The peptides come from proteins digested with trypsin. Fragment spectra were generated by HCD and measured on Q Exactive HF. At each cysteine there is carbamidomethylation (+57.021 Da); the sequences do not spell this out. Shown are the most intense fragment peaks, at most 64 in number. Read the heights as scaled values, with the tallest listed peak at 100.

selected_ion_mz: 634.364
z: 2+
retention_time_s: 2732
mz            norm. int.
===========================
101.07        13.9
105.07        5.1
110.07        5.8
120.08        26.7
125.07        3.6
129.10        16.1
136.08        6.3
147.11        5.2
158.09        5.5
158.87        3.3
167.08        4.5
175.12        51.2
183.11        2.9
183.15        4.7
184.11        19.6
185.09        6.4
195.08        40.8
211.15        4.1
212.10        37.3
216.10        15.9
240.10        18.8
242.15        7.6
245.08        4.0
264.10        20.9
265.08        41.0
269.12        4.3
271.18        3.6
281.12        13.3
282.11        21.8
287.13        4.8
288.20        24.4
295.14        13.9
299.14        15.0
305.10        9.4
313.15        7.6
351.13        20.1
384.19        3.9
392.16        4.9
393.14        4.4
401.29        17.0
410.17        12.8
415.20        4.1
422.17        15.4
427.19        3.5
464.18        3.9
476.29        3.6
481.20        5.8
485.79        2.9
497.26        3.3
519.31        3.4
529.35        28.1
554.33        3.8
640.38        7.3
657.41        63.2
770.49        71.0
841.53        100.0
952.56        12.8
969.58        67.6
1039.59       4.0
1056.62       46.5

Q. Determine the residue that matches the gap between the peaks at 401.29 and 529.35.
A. The residue mass of glutamine (Q) is 128.06, which matches the gap of 128.06.

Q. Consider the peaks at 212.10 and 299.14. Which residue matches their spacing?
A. A difference of 87.04 is observed; it matches serine (S), residue mass 87.03.

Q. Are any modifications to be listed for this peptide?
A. No, none to report.

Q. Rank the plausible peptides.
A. NPSQALQQLLR
Confidence: 0.99

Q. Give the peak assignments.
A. 841.53 = y7; 770.49 = y6; 969.58 = y8; 657.41 = y5; 175.12 = y1; 1056.62 = y9; 195.08 = b2-NH3; 212.10 = b2; 529.35 = y4; 288.20 = y2; 282.11 = b3-NH3; 184.11 = a2; 401.29 = y3; 216.10 = int SQ; 299.14 = b3; 101.07 = imm(Q); 295.14 = int PSQ-H2O; 281.12 = b3-H2O; 952.56 = y8-NH3; 410.17 = b4-NH3; 242.15 = int LQ; 313.15 = int PSQ; 640.38 = y5-NH3; 185.09 = int PS; 481.20 = b5-NH3; 158.09 = y1-NH3; 287.13 = int SQA; 167.08 = int PS-H2O; 269.12 = int SQA-H2O; 1039.59 = y9-NH3; 384.19 = int PSQA; 271.18 = y2-NH3; 427.19 = b4

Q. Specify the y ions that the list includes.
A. y1, y2, y3, y4, y5, y6, y7, y8 and y9.

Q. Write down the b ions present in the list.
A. b2, b3 and b4.

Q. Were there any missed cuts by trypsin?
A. There are none.